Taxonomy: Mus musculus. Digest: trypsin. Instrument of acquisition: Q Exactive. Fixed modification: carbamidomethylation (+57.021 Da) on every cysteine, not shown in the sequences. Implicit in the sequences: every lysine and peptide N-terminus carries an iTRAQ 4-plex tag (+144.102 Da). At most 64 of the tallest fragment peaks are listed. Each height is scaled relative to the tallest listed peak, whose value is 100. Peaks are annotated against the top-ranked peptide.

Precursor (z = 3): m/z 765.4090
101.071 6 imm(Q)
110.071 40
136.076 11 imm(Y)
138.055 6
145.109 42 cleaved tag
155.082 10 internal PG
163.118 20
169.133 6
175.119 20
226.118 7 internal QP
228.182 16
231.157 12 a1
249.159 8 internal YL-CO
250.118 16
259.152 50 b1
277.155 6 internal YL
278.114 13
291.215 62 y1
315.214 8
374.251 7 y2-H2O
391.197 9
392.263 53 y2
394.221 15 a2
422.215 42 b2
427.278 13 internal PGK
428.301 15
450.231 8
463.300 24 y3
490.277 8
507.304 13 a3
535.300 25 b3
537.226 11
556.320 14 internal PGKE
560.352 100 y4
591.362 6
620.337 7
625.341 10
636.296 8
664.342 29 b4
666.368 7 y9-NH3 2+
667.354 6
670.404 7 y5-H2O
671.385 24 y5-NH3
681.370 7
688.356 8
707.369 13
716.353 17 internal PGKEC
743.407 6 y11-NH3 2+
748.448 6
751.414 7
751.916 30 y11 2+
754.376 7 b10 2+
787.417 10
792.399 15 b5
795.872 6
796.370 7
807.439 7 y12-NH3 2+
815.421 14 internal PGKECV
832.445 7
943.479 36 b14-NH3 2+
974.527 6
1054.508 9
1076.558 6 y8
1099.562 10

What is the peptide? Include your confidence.
NYLEQPGKECVQPATK
Confidence: 99%
Also possible: none found

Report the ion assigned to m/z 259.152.
Peak at m/z 259.152, assigned b1: the first residue (N), charge 1+.